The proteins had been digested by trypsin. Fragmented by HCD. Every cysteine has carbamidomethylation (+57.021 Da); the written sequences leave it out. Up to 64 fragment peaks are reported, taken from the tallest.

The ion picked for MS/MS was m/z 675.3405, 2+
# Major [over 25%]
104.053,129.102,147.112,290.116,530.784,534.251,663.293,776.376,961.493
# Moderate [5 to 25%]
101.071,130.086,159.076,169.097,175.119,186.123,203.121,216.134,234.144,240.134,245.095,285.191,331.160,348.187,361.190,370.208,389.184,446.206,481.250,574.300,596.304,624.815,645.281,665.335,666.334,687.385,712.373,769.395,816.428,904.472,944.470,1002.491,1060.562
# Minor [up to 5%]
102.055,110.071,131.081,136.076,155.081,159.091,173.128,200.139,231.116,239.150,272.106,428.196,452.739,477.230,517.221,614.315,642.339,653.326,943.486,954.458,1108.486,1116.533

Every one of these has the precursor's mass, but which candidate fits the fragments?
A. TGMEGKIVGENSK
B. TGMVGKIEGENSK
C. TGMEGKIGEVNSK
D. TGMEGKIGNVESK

Best fit: B
Matching the b and y ions to the spectrum gives 14 for A, 24 for B, 11 for C and 9 for D.

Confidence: 99%
Assignments:
imm E 102.055
imm M 104.053
y1-H2O 129.102
y1-NH3 130.086
a2 131.081
y1 147.112
b2 159.076
internal-GK 186.123
internal-MV-CO 203.121
y2-H2O 216.134
internal-MV 231.116
y2 234.144
b3-H2O 272.106
internal-VGK 285.191
b3 290.116
y3-NH3 331.160
y3 348.187
a4 361.190
b4 389.184
b5-H2O 428.196
b5 446.206
y8++ 452.739
y4 477.230
y9++ 481.250
y5-NH3 517.221
y10++ 530.784
y5 534.251
b6 574.300
y11++ 596.304
y12++ 624.815
y6-H2O 645.281
y6 663.293
p-H2O++ 666.334
b7 687.385
y7 776.376
b8 816.428
y8 904.472
y9-H2O 943.486
y9-NH3 944.470
y9 961.493
b10 1002.491
y10 1060.562
b11 1116.533